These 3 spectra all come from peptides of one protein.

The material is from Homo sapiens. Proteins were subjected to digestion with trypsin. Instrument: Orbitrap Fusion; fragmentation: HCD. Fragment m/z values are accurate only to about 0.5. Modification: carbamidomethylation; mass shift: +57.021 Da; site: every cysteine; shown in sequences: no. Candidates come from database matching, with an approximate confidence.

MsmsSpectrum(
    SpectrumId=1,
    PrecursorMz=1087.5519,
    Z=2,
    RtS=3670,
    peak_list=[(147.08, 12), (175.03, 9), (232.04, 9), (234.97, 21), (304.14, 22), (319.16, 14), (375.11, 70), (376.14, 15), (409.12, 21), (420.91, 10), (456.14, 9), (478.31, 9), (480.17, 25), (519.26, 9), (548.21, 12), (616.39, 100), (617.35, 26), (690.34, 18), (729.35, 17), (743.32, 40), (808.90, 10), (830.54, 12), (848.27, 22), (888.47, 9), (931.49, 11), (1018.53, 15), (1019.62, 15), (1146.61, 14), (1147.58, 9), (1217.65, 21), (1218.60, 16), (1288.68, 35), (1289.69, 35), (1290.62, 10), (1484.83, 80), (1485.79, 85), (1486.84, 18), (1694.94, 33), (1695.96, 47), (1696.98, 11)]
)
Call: SMCTPLPVAAQSTTLPSLSGR, 99%
Interpreted peaks:
mz,ion
175.03,y1
232.04,y2
319.16,y3
480.17,b4
519.26,y5
616.39,y6
617.35,y6 13C
690.34,b6
729.35,y7
743.32,y15²⁺
830.54,y8
848.27,y17²⁺
931.49,y9
1018.53,y10
1146.61,y11
1147.58,y11 13C
1217.65,y12
1218.60,y12 13C
1288.68,y13
1289.69,y13 13C
1484.83,y15
1485.79,y15 13C
1694.94,y17

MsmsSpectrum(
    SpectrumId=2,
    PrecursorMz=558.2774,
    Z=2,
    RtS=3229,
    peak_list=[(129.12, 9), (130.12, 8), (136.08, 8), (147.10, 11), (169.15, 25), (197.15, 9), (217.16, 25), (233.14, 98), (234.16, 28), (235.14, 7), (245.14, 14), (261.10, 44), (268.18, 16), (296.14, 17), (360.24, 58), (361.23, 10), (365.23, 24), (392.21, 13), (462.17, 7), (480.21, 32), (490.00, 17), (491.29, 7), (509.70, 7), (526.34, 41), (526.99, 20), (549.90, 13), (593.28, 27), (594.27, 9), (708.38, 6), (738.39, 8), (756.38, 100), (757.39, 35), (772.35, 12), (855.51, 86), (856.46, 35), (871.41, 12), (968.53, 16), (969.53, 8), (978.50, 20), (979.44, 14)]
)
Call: M[+15.9949]LVYLDMSK, 99%
Interpreted peaks:
mz,ion
129.12,y1-H2O
136.08,imm(Y)
147.10,y1
217.16,y2-NH3
233.14,a2
234.16,y2
261.10,b2
360.24,b3
361.23,b3 13C
365.23,y3
462.17,y4-H2O
480.21,y4
593.28,y5
594.27,y5 13C
738.39,y6-H2O
756.38,y6
757.39,y6 13C
855.51,y7
856.46,y7 13C
968.53,y8

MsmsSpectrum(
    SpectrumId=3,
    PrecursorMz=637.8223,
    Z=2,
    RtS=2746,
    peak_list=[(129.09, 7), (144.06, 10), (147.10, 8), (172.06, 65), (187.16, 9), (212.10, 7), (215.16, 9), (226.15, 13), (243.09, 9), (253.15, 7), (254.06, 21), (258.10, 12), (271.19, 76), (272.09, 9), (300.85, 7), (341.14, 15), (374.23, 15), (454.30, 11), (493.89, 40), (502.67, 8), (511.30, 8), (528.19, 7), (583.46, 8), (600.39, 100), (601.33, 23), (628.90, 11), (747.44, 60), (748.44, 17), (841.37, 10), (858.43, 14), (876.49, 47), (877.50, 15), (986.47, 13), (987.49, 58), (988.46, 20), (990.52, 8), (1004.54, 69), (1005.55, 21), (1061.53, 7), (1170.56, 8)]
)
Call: NGVQEFPENIK, 99%
Interpreted peaks:
mz,ion
129.09,y1-H2O
144.06,a2
147.10,y1
172.06,b2
243.09,a3
253.15,b3-H2O
254.06,b3-NH3
271.19,b3
300.85,y5²⁺
374.23,y3
493.89,y8-H2O²⁺
502.67,y8²⁺
511.30,b5-NH3
528.19,b5
583.46,y5-NH3
600.39,y5
601.33,y5 13C
628.90,parent-H2O²⁺
747.44,y6
748.44,y6 13C
858.43,y7-H2O
876.49,y7
877.50,y7 13C
986.47,y8-H2O
987.49,y8-NH3 or a9
1004.54,y8
1005.55,y8 13C

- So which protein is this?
  Leucine-rich repeat-containing protein 7 (LRRC7, Q96NW7).